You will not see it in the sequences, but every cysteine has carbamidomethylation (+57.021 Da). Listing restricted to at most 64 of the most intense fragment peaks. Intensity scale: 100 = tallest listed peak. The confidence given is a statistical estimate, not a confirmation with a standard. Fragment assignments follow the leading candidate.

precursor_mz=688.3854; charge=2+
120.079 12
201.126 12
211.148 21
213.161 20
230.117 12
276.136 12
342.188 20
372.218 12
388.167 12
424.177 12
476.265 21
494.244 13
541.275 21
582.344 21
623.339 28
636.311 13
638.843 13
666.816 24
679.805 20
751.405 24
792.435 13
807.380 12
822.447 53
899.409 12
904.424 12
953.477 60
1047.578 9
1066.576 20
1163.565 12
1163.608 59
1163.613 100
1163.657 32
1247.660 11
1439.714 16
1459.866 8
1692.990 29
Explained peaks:
- y4, 476.265
- y5 +F, 623.339
- y6 +Q, 751.405
- y7 +A, 822.447
- y8 +M, 953.477
- y9 +L, 1066.576
- y10 +P, 1163.613
- y11^2 +L, 638.843
- b2 +VL, 213.161
- y3-NH3, 372.218
- QF internal, 276.136
- PLM internal, 342.188
- imm. F, 120.079
Potential peptides: {"VLPLMAQFSEIK": 0.99}
Modifications: none | Elemental formula: C64H106N14O17S | Calculated monoisotopic mass: 1374.7581 Da | Error: -1.4 ppm | Explained intensity: 49% | Bond coverage: 8 of 11 | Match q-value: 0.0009 | Observed mass: 1374.756 Da | Residues whose order the peaks leave open: S9-K12

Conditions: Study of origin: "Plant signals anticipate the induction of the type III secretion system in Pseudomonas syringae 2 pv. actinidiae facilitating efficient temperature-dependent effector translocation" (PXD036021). Sample from Pseudomonas syringae. Peptides were generated by digestion with trypsin. The mass spectrometer used for acquisition was TripleTOF 5600.